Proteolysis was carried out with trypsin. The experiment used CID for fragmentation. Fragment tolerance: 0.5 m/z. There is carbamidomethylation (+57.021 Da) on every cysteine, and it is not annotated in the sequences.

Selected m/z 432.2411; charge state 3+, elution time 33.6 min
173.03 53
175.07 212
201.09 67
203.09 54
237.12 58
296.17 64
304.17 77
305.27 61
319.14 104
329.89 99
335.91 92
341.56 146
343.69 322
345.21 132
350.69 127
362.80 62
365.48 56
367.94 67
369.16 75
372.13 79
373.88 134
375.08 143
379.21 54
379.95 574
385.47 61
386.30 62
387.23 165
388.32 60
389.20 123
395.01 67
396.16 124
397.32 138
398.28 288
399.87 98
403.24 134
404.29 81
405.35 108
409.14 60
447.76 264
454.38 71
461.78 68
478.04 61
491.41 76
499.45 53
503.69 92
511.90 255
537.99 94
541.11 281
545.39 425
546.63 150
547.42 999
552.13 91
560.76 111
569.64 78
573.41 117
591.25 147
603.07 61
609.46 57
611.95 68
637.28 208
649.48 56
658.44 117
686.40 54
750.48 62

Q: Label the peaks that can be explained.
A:
y1: 175.07
y2: 304.17
y4: 545.39
y5: 658.44
y5 2+: 329.89
y6 2+: 398.28
y7 2+: 447.76
y8 2+: 511.90
y9 3+: 379.95
b5: 637.28
b5 2+: 319.14
b6: 750.48

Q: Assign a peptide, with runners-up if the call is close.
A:
  (fo)-EDKVHLKLER: 0.85
  none of these: 0.15

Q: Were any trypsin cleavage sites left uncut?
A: Missed cleavage count: 2; located after K3 and K7.

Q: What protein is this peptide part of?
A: Cerebellin-2 (Cbln2, Q8BGU2, Mus musculus), residues 195 to 204; number of other genes with the same peptide: 1.

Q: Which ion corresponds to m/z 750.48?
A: The ion observed at m/z 750.48 is b6. It represents the first 6 residues (EDKVHL), charge 1+.